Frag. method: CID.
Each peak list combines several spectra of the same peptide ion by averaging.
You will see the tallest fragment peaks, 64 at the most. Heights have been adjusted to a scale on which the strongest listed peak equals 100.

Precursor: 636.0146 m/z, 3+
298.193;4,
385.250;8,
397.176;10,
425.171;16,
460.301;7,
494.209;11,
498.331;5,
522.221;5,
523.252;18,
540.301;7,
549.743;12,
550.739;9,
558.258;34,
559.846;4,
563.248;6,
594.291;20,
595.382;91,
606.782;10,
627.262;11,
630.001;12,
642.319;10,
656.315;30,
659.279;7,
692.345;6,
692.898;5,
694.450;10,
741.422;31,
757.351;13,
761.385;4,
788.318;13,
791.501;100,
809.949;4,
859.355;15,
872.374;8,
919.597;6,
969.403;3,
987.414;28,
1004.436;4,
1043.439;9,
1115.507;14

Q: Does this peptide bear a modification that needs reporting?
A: No, none.

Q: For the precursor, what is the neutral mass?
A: It is 1905.022 Da, since (m/z − 1.00728) × 3 gives that value.

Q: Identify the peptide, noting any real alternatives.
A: GTEHPHEAQKPVPLPIR
Assignment confidence: 0.99

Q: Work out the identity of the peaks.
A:
385.250 y3 +PIR
498.331 y4 +L
595.382 y5 +P
298.193 y5++
694.450 y6 +V
791.501 y7 +P
919.597 y8 +K
460.301 y8++
559.846 y10++ +AQ
692.898 y12++ +HE
741.422 y13++ +P
809.949 y14++ +H
540.301 y14+++
425.171 b4
522.221 b5 +P
659.279 b6 +H
788.318 b7 +E
859.355 b8 +A
987.414 b9 +Q
494.209 b9++
1115.507 b10 +K
558.258 b10++
606.782 b11++ +P
656.315 b12++ +V
761.385 b14++ +PL
969.403 b9-H2O
549.743 b10-NH3++
397.176 a4
630.001 precursor-H2O+++
563.248 PHEAQ internal